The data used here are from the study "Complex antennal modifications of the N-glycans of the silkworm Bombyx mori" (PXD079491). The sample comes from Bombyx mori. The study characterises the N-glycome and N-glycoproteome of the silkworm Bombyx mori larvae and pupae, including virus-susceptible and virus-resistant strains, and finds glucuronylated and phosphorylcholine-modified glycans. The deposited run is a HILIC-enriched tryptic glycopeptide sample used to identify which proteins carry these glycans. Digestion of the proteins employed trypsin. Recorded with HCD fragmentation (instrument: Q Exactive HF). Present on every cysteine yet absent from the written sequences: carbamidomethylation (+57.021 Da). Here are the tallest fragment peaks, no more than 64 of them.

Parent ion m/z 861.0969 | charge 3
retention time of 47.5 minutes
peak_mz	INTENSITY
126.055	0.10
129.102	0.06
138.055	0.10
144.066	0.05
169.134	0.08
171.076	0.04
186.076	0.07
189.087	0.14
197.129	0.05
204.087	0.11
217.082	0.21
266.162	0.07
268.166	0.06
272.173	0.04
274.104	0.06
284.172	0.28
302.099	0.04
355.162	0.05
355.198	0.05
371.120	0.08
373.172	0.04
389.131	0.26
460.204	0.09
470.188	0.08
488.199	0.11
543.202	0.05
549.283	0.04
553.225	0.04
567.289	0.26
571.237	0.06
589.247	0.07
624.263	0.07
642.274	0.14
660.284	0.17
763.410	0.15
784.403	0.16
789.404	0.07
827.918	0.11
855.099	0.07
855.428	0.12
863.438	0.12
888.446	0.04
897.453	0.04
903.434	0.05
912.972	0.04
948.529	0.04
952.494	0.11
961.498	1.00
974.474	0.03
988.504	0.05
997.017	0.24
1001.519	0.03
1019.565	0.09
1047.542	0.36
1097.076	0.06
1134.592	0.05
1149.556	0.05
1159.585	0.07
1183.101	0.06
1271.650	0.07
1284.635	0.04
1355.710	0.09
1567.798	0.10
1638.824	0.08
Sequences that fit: {"SEGDVTAPVASPAQHDAGKPVPADHK": "99%"}
Chemical formula: C110H173N33O39
Monoisotopic mass: 2580.2568 Da
Error: +4.7 ppm
Intensity explained: 79%
Backbone bonds with an ion: 17 of 25
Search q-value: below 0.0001
Species: Bombyx mori
Ion assignments:
y(1)-H2O 129.102
int PV-CO 169.134
a(2) 189.087
int PV 197.129
b(2) 217.082
y(2)-H2O 266.162
int APV 268.166
b(3) 274.104
y(2) 284.172
int EGD 302.099
int PVAS 355.198
b(4)-H2O 371.120
int GDVT 373.172
b(4) 389.131
a(5) 460.204
b(5)-H2O 470.188
b(5) 488.199
y(5)-H2O 549.283
y(5) 567.289
b(6)-H2O 571.237
b(6) 589.247
b(7)-H2O 642.274
b(7) 660.284
y(7) 763.410
y(15)^2+ 784.403
y(16)^2+ 827.918
y(17)^2+ 863.438
y(18)^2+ 912.972
y(9) 948.529
y(19)-H2O^2+ 952.494
y(19)^2+ 961.498
y(20)-NH3^2+ 988.504
y(20)^2+ 997.017
y(10) 1019.565
y(21)^2+ 1047.542
y(22)^2+ 1097.076
y(11) 1134.592
b(24)^2+ 1149.556
y(24)^2+ 1183.101
y(12) 1271.650
y(15) 1567.798